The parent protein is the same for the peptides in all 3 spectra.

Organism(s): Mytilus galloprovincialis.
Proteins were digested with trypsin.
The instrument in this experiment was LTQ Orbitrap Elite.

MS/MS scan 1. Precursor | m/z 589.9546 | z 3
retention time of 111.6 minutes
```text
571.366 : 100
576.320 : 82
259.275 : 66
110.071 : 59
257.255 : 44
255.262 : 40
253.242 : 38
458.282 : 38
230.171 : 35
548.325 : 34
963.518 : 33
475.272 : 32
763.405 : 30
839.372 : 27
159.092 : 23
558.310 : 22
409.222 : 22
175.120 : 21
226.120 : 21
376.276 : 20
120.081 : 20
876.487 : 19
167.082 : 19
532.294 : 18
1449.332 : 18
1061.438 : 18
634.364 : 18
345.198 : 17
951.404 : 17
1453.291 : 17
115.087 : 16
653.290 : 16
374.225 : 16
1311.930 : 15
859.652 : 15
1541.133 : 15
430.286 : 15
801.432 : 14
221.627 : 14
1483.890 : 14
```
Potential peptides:
#1 [+229.1629]-GSTTPQQWEDFSR (near certain)
Annotated peaks: y1+ = 175.120 | y3+ = 409.222 | y5+ = 653.290 | y6+ = 839.372 | b2+ = 374.225 | b3+ = 475.272 | b4+ = 576.320 | b6+ = 801.432 | b4-H2O+ = 558.310 | a4+ = 548.325 | imm F = 120.081 | imm W = 159.092 | intact tag = 230.171
Probably mixed in: [+229.1629]-DLLHPSLEEEK[+229.1629]/3 at m/z 590.00, with y1+ = 376.276 | b2+ = 458.282 | b3+ = 571.366 | y3+ = 634.364 | y4+ = 763.405 | y5+ = 876.487 | y6+ = 963.518

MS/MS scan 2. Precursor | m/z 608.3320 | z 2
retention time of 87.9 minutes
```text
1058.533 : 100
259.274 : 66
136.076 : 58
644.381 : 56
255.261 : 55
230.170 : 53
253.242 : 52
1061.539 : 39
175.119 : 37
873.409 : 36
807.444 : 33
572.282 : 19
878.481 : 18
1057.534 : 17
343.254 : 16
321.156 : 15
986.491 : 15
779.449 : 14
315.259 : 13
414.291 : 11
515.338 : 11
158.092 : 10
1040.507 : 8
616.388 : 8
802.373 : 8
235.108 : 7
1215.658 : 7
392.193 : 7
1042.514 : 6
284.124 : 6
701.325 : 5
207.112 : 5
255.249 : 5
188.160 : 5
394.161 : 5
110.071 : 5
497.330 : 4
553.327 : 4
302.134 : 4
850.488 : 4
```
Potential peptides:
#1 [+229.1629]-IATEYAYR (near certain)
Annotated peaks: y1+ = 175.119 | y4+ = 572.282 | y5+ = 701.325 | y6+ = 802.373 | y7+ = 873.409 | b1+ = 343.254 | b2+ = 414.291 | b3+ = 515.338 | b4+ = 644.381 | b5+ = 807.444 | b6+ = 878.481 | y1-NH3+ = 158.092 | y2-NH3+ = 321.156 | y3-NH3+ = 392.193 | b3-H2O+ = 497.330 | a1+ = 315.259 | a4+ = 616.388 | a5+ = 779.449 | a6+ = 850.488 | precursor+ = 1215.658 | internal YA-CO = 207.112 | internal YA = 235.108 | internal ATE-H2O = 284.124 | internal ATE = 302.134 | internal TEY = 394.161 | imm Y = 136.076 | intact tag = 230.170

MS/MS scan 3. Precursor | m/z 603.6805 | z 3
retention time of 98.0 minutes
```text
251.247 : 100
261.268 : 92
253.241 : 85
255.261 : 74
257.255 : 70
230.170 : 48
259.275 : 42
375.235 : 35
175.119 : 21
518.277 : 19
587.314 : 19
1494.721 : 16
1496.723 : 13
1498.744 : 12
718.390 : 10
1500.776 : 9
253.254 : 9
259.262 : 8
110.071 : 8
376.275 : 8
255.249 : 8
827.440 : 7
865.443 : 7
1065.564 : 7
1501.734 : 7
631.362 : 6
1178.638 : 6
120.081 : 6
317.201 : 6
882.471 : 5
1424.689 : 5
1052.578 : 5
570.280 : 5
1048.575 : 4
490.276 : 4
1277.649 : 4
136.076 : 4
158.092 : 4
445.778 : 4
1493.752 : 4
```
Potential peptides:
#1 [+229.1629]-SSNISFK[+229.1629]PDSLR (near certain)
Annotated peaks: y1+ = 175.119 | y3+ = 375.235 | y5+ = 587.314 | b1+ = 317.201 | b3+ = 518.277 | b4+ = 631.362 | b5+ = 718.390 | y1-NH3+ = 158.092 | a3+ = 490.276 | imm F = 120.081 | intact tag = 230.170

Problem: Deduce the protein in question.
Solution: Tektin (MGAL_10B039022, A0A8B6CY60).

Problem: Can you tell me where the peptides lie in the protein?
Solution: SSNISFKPDSLR (195-206), GSTTPQQWEDFSR (210-222), IATEYAYR (258-265).

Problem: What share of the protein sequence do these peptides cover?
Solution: Coverage by residue: 33 of 422 (8%).